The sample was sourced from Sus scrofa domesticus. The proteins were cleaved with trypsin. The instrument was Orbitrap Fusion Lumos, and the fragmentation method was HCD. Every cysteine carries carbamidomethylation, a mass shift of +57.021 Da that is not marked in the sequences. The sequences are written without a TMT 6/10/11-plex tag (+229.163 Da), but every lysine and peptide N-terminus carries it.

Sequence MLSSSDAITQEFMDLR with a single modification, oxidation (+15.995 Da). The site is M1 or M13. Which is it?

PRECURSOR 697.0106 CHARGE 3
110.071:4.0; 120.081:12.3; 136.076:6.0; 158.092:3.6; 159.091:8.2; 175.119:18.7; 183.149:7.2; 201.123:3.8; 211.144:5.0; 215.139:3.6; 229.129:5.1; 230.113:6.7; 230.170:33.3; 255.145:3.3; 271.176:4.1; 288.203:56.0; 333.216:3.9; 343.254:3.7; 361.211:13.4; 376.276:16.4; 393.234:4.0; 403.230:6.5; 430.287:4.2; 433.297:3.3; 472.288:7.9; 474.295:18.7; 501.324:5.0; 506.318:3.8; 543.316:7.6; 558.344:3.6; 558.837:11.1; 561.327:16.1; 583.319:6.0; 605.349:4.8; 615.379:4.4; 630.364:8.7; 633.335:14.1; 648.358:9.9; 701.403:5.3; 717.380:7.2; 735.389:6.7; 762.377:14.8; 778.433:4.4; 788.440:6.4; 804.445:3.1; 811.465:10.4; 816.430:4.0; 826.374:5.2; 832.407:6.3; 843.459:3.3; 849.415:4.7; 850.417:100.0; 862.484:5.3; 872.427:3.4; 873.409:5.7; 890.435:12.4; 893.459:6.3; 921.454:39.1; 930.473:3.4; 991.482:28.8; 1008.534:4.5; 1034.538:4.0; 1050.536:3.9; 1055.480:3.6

Putting the modification on M13 matches b2 at 474.295, b6 at 850.417 and b7 at 921.454; putting it on M1 does not. It sits on M13: MLSSSDAITQEFM(ox)DLR.

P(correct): 0.99
Fragment ions:
y1 175.12
y2 288.20
y3 403.23
y6 826.37
y8 1055.48
b1 361.21
b2 474.30
b3 561.33
b4 648.36
b5 735.39
b6 850.42
b7 921.45
b8 1034.54
y1-NH3 158.09
y2-NH3 271.18
y5-CH4SO 633.34
y6-CH4SO 762.38
y7-CH4SO 890.44
y8-CH4SO 991.48
b3-H2O 543.32
b5-H2O 717.38
b6-H2O 832.41
a1 333.22
a7 893.46
int LS 201.12
int IT 215.14
int TQ 230.11
F immonium 120.08
intact tag 230.17